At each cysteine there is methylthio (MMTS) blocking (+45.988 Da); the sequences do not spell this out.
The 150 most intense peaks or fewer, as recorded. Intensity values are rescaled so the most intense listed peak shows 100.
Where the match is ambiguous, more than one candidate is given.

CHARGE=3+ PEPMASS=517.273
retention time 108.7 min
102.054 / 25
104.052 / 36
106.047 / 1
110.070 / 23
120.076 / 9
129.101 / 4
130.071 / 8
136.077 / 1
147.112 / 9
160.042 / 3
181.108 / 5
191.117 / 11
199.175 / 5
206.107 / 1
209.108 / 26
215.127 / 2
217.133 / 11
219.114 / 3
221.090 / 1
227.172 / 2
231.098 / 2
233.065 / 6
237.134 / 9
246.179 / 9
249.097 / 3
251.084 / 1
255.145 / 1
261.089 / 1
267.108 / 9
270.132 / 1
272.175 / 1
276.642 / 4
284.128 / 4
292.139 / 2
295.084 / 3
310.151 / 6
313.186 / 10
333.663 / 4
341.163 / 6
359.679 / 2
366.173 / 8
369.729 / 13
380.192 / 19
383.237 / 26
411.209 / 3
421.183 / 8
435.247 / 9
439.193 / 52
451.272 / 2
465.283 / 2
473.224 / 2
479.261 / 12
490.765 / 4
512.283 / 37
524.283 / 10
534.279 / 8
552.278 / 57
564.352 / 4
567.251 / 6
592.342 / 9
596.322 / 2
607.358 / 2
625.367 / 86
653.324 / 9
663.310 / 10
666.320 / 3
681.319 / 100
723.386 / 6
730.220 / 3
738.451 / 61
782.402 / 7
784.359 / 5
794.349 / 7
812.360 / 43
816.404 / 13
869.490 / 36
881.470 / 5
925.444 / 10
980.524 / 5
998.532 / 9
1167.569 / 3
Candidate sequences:
- HATELEMLLEHVK, probability 99%
Modifications: none
Calculated monoisotopic mass: 1548.7970 Da
Intensity explained: 81%
Backbone bonds with an ion: 10 of 12
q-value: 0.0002
From protein: Collagen alpha-1(IX) chain (HPBE_LOCUS13, A0A183F1S5)
Protein positions: 32-44
Species: Heligmosomoides polygyrus
Observed mass: 1548.797 Da
Order not fixed by the main ion series: H1-T3
What each peak is: 147.112 is y1, 246.179 is y2, 383.237 is y3, 512.283 is y4, 625.367 is y5, 313.186 is y5²⁺, 738.451 is y6, 369.729 is y6²⁺, 869.490 is y7, 435.247 is y7²⁺, 998.532 is y8, 310.151 is b3, 439.193 is b4, 552.278 is b5, 276.642 is b5²⁺, 681.319 is b6, 341.163 is b6²⁺, 812.360 is b7, 925.444 is b8, 1167.569 is b10, 129.101 is y1-H2O, 607.358 is y5-H2O, 980.524 is y8-H2O, 490.765 is y8-H2O²⁺, 292.139 is b3-H2O, 421.183 is b4-H2O, 663.310 is b6-H2O, 794.349 is b7-H2O, 181.108 is a2, 524.283 is a5, 653.324 is a6, 784.359 is a7, 231.098 is TE internal, 237.134 is HV internal, 249.097 is EH-H2O internal, 261.089 is EM internal, 267.108 is EH internal, 380.192 is LEH internal, 473.224 is TELE internal, 479.261 is LEHV internal, 102.054 is imm(E), 104.052 is imm(M), 110.070 is imm(H)

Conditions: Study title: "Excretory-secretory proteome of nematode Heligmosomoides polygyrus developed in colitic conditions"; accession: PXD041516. Organism of origin: Heligmosomoides polygyrus bakeri. L4 larvae collected 6 days post infection, cultured in vitro by sex; excretory-secretory proteins trypsin digested; LC-MS/MS on LTQ Orbitrap Elite (HCD); Mascot search against NCBInr Nematoda. The sample: material: excretory-secretory products; time: L4 stage (6 days post infection). Proteins were subjected to digestion with trypsin. These spectra were measured on LTQ Orbitrap Elite.